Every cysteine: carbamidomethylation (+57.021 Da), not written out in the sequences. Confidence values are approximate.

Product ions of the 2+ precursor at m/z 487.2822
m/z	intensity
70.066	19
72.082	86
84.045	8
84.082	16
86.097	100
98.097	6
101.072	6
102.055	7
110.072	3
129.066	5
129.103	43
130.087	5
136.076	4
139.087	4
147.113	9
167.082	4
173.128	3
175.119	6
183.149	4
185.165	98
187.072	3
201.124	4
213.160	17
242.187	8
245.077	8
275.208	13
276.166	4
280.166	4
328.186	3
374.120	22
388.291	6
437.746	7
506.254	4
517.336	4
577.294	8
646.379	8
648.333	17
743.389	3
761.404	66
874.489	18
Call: VIDEELKK (0.99)
Backbone bonds with an ion: 7 of 7 | Precursor neutral mass: 972.550 Da
Fragment assignments:
70.066	19	n/a
72.082	86	imm(V)
84.045	8	imm(E-H2O)
84.082	16	imm(K-NH3)
86.097	100	imm(L/I)
98.097	6	n/a
101.072	6	n/a
102.055	7	imm(E)
110.072	3	n/a
129.066	5	n/a
129.103	43	y1-H2O+
130.087	5	y1-NH3+
136.076	4	n/a
139.087	4	n/a
147.113	9	y1+
167.082	4	n/a
173.128	3	n/a
175.119	6	n/a
183.149	4	n/a
185.165	98	a2+
187.072	3	n/a
201.124	4	n/a
213.160	17	b2+
242.187	8	internal LK
245.077	8	internal DE
275.208	13	y2+
276.166	4	n/a
280.166	4	n/a
328.186	3	b3+
374.120	22	internal DEE
388.291	6	y3+
437.746	7	y7++
506.254	4	n/a
517.336	4	y4+
577.294	8	n/a
646.379	8	y5+
648.333	17	n/a
743.389	3	y6-H2O+
761.404	66	y6+
874.489	18	y7+

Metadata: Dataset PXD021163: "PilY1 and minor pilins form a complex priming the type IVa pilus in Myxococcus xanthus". The biological material was derived from Myxococcus xanthus DK 1622. Protease for the digest: trypsin. Run on Q Exactive.